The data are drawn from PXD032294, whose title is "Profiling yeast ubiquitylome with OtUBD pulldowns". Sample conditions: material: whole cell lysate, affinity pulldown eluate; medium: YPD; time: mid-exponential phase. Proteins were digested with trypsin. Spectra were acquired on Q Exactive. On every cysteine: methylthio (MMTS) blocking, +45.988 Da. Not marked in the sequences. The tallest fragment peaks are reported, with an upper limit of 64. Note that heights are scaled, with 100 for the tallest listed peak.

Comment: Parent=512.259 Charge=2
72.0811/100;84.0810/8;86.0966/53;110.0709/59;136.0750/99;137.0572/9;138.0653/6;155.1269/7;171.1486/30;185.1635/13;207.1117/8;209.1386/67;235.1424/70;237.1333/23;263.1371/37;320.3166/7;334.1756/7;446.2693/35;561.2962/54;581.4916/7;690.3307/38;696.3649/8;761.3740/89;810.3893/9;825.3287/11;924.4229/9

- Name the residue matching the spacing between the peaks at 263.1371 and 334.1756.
  Peak-to-peak difference 71.0385; matches alanine (A), residue mass 71.0371.

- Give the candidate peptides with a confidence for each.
  VYAEN[Deamidated]GITR
Conf.: secure

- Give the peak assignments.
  {"446.27": "y4", "561.30": "y5 +N[Deamidated]", "690.33": "y6 +E", "761.37": "y7 +A", "263.14": "b2 +VY", "334.18": "b3 +A", "235.14": "a2", "72.08": "immonium V", "86.10": "immonium L/I", "136.08": "immonium Y"}

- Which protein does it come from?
  Glucose-6-phosphate 1-dehydrogenase (ZWF1, P11412), residues 144 to 152.

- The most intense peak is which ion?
  Identity of m/z 72.0811: immonium V - the immonium ion of valine.

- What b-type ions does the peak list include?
  b2 and b3.

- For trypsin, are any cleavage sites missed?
  Missed cleavages: none.